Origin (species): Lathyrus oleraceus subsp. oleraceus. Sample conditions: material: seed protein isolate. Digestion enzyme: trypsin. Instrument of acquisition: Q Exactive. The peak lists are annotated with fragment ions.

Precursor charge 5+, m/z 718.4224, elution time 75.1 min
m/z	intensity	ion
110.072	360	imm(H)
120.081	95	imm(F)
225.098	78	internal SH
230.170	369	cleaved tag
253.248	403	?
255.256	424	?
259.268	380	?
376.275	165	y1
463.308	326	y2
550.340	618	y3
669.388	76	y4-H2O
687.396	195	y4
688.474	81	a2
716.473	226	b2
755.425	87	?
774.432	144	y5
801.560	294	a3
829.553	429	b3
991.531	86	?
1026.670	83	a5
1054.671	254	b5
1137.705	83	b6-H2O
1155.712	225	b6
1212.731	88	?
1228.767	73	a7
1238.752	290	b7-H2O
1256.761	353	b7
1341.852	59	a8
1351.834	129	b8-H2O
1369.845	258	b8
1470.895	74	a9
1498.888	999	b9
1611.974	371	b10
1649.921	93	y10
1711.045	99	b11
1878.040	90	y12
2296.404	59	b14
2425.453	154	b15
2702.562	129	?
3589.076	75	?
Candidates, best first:
* (tmt)-EK(tmt)IPQTTLELVLDK(tmt)EFELSHSSK(tmt) 99%
Modifications: a TMT 6/10/11-plex tag on the N-terminus, a TMT 6/10/11-plex tag on K2, a TMT 6/10/11-plex tag on K14 and a TMT 6/10/11-plex tag on K23; Elemental formula: C151[13C]16H275N33[15N]4O48; Mass error: +3.4 ppm; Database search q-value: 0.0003; Protein match: C2H2-type domain-containing protein (KIW84_057156, A0A9D4X544); Residues: 65-87; Neutral mass: 3587.076 Da; Stretches of unproven order: E1-K2, P4-Q5, L12-D13, F16-L18